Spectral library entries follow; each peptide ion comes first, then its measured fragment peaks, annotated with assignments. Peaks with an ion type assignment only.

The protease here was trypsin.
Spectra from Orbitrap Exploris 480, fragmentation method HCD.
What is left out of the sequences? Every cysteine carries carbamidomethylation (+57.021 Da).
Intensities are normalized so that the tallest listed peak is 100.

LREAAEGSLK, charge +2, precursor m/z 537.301
814.405/100 (b(8)+)
147.113/98 (y(1)+)
899.494/90 (a(9)+)
129.102/74 (y(1)-H2O+)
130.086/60 (y(1)-NH3+)
927.489/48 (b(9)+)
796.394/42 (b(8)-H2O+)
786.409/40 (a(8)+)
727.373/37 (b(7)+)
670.352/35 (b(6)+)
528.296/25 (precursor-H2O++)
260.197/24 (y(2)+)
404.250/18 (y(4)+)
541.309/14 (b(5)+)
253.166/14 (b(2)-NH3+)
804.410/14 (y(8)+)
642.355/9 (a(6)+)
347.229/6 (y(3)+)
270.194/6 (b(2)+)
675.368/5 (y(7)+)
335.680/5 (b(6)++)
909.478/5 (b(9)-H2O+)
472.246/5 (y(9)-NH3++)
242.187/5 (y(2)-H2O+)
943.486/5 (y(9)-NH3+)
533.293/4 (y(5)+)
407.706/4 (b(8)++)
470.272/4 (b(4)+)
604.329/4 (y(6)+)
398.702/4 (b(8)-H2O++)
399.235/4 (b(3)+)
513.315/4 (a(5)+)
382.208/4 (b(3)-NH3+)
480.759/4 (y(9)++)
699.377/4 (a(7)+)
364.191/3 (b(7)++)
386.240/3 (y(4)-H2O+)
201.124/3 (internal-SL)
Reliability: almost certain

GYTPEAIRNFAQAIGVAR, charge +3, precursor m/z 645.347
806.949/100 (y(15)++)
193.097/35 (a(2)+)
693.901/26 (y(13)++)
758.422/26 (y(14)++)
221.092/23 (b(2)+)
402.246/23 (y(4)+)
136.076/19 (immonium Y)
586.367/17 (y(6)+)
120.081/14 (immonium F)
714.424/14 (y(7)+)
515.330/14 (y(5)+)
857.474/13 (y(16)++)
158.092/12 (y(1)-NH3+)
175.119/11 (y(1)+)
322.140/10 (b(3)+)
538.301/9 (y(15)+++)
199.108/7 (internal-TP)
298.140/7 (internal-PEA)
658.383/7 (y(12)++)
227.103/6 (internal-PE)
785.463/5 (y(8)+)
749.914/4 (y(14)-NH3++)
493.244/4 (b(9)-NH3++)
685.386/4 (y(13)-NH3++)
181.097/4 (internal-TP-H2O)
229.130/3 (y(2)-NH3+)
1046.566/3 (y(10)+)
Reliability: almost certain

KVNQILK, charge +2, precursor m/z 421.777
129.102/100 (y(1)-H2O+)
147.113/54 (y(1)+)
714.451/46 (y(6)+)
615.382/38 (y(5)+)
130.086/36 (y(1)-NH3+)
243.109/27 (internal-NQ)
453.245/27 (b(4)-NH3+)
413.263/23 (precursor-NH3++)
356.193/22 (internal-NQI)
583.356/20 (b(5)+)
260.197/20 (y(2)+)
566.329/19 (b(5)-NH3+)
342.177/18 (internal-VNQ)
470.272/14 (b(4)+)
455.262/9 (internal-VNQI)
696.441/7 (b(6)+)
373.281/7 (y(3)+)
469.277/5 (internal-NQIL)
679.414/5 (b(6)-NH3+)
668.445/5 (a(6)+)
211.145/4 (b(2)-NH3+)
598.355/4 (y(5)-NH3+)
501.340/4 (y(4)+)
342.214/3 (b(3)+)
214.118/3 (internal-VN)
242.187/3 (y(2)-H2O+)
210.160/3 (b(2)-H2O+)
325.186/3 (b(3)-NH3+)
228.171/3 (b(2)+)
484.312/2 (y(4)-NH3+)
235.640/2 (b(4)++)
242.150/2 (internal-QI)
Reliability: almost certain

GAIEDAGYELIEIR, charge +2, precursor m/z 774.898
992.540/100 (y(8)+)
1178.605/77 (y(10)+)
1063.578/60 (y(9)+)
1307.648/53 (y(11)+)
772.456/36 (y(6)+)
175.119/32 (y(1)+)
288.203/31 (y(2)+)
136.076/30 (immonium Y)
643.413/30 (y(5)+)
935.520/29 (y(7)+)
417.246/26 (y(3)+)
242.150/24 (b(3)+)
243.134/21 (internal-IE)
530.330/16 (y(4)+)
215.139/16 (internal-IE-CO)
358.161/13 (internal-IED)
1289.638/11 (y(11)-H2O+)
187.071/9 (internal-DA)
157.133/9 (internal-AI-CO)
244.093/8 (internal-DAG)
185.129/7 (internal-AI)
159.076/7 (internal-DA-CO)
129.066/7 (b(2)+)
245.077/6 (internal-ED)
371.192/6 (b(4)+)
217.082/5 (internal-ED-CO)
Reliability: almost certain

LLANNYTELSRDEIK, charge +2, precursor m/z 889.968
1090.574/100 (y(9)+)
199.181/95 (a(2)+)
147.113/79 (y(1)+)
227.176/71 (b(2)+)
129.102/57 (y(1)-H2O+)
776.883/53 (y(13)++)
1253.637/51 (y(10)+)
130.086/44 (y(1)-NH3+)
1552.761/38 (y(13)+)
260.197/37 (y(2)+)
989.527/33 (y(8)+)
1367.682/32 (y(11)+)
741.861/32 (y(12)++ isotope)
860.483/30 (y(7)+)
747.403/28 (y(6)+)
1481.723/27 (y(12)+)
741.365/25 (y(12)++)
833.427/24 (y(14)++)
881.967/23 (precursor-NH3++ isotope)
1519.741/23 (b(13)+)
881.458/19 (precursor-NH3++)
136.076/16 (immonium Y)
1535.736/16 (y(13)-NH3+)
768.367/13 (y(13)-NH3++)
300.131/13 (internal-ANN)
298.213/13 (b(3)+)
509.273/12 (b(5)-NH3+)
186.087/12 (internal-AN)
Reliability: almost certain

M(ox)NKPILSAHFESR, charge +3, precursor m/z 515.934
110.071/100 (immonium H)
175.119/71 (y(1)+)
120.081/64 (immonium F)
538.262/33 (y(4)+)
833.390/31 (y(7)+)
946.474/27 (y(8)+)
578.809/24 (y(10)++)
262.152/19 (y(2)+)
675.319/19 (y(5)+)
338.164/16 (y(5)++)
473.741/12 (y(8)++)
Reliability: almost certain